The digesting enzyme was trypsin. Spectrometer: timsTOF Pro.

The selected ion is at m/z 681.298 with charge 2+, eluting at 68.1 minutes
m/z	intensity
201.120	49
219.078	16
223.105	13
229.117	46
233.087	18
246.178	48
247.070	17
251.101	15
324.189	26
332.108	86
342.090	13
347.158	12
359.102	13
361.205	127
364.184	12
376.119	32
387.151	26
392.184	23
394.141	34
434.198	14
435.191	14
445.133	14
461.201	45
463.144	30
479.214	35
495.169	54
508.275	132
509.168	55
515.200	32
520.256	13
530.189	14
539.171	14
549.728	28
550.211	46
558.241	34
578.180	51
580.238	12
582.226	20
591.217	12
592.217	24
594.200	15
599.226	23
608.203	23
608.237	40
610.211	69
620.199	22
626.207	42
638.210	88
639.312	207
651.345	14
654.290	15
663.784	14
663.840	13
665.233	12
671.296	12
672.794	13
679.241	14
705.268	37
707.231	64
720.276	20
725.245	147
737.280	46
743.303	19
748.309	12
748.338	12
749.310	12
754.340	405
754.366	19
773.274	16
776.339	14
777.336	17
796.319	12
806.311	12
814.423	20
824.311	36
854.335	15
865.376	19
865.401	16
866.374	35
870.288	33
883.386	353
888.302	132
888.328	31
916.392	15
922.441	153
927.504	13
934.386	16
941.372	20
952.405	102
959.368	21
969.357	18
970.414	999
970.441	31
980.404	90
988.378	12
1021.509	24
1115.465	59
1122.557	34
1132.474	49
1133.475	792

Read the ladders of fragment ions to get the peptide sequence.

The precursor at m/z 681.298, charge 2+, has a neutral mass of 1360.581 Da.

From a start of water plus a proton (19.018), the y ions read from the C-terminal end:
y2 246.178: +227.160 = a gap that fits K + V (order open)
y3 361.205: +115.027 = D
y4 508.275: +147.070 = F
y5 639.312: +131.037 = M
y6 754.340: +115.028 = D
y7 883.386: +129.046 = E
y8 970.414: +87.028 = S
y9 1133.475: +163.061 = Y
From the last y ion up to MH+: 228.11 = a gap that fits D + L/I, or E + V (order open)

Take a proton (1.007) as the start and read the b series from the N-terminus:
b2 229.117: +228.110 = a gap that fits D + L/I, or E + V, or M + P (order open)
b3 392.184: +163.067 = Y
b4 479.214: +87.030 = S
b? 854.335: +375.121 = a gap, not read here

Putting the steps together: <gap 228.110>YSEDMFD<gap 227.160>. This is not a full sequence.

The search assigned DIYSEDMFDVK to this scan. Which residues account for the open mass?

The gap of 228.110 is DI, calculated 228.111.
The gap of 227.160 is VK, calculated 227.163.
Its calculated mass is 1360.586 Da, and the precursor gives 1360.581.

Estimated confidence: 99%
Ion assignments:
a2: 201.12
YS-CO internal: 223.11
b2: 229.12
y2: 246.18
YS internal: 251.10
SED internal: 332.11
y3: 361.21
a3: 364.18
b3: 392.18
DMF internal: 394.14
b4-H2O: 461.20
SEDM internal: 463.14
b4: 479.21
YSED internal: 495.17
y4: 508.28
DMFD internal: 509.17
y9-H2O 2+: 558.24
y5: 639.31
p-NH3 2+: 672.79
b6-H2O: 705.27
y6: 754.34
b7: 854.34
y7-H2O: 865.38
y7: 883.39
y8-H2O: 952.41
y8: 970.41
y9-H2O: 1115.47
y9: 1133.48